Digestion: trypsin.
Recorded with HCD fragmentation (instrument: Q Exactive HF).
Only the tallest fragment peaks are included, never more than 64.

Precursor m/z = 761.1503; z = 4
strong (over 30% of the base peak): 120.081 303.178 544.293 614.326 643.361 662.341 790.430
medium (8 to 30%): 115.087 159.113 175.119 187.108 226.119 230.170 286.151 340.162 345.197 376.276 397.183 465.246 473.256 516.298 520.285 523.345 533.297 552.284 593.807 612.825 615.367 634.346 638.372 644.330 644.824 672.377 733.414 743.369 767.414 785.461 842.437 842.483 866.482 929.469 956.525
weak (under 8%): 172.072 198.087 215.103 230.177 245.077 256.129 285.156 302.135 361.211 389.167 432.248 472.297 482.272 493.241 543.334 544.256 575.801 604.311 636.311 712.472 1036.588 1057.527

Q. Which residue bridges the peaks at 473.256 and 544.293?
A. The residue matching the gap of 71.037 is alanine (A), residue mass 71.037.

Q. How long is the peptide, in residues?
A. 26 residues long.

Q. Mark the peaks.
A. immonium F = 120.081, VS-CO internal = 159.113, NG internal = 172.072, y1+ = 175.119, VS internal = 187.108, VD internal = 215.103, PQ internal = 226.119, cleaved tag = 230.170, NGL internal = 285.156, y2-NH3+ = 286.151, SVD internal = 302.135, y2+ = 303.178, PQN internal = 340.162, b1+ = 345.197, SSVD internal = 389.167, PQNG internal = 397.183, b2+ = 473.256, a3+ = 516.298, b3+ = 544.293, y5+ = 614.326, a4+ = 615.367, y11++ = 636.311, b4+ = 643.361, y6+ = 743.369, b5+ = 790.430, y7+ = 842.437, y8+ = 929.469, y9+ = 1057.527

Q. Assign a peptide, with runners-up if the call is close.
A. [TMT6plex]-DQAVFPQNGLVVSSVDVQSVEPVDQR
Est. probability: 0.99

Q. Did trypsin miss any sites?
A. None present.

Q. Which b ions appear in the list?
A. b1, b2, b3, b4 and b5.

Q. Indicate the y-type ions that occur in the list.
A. y1, y2, y5, y6, y7, y8, y9 and y11.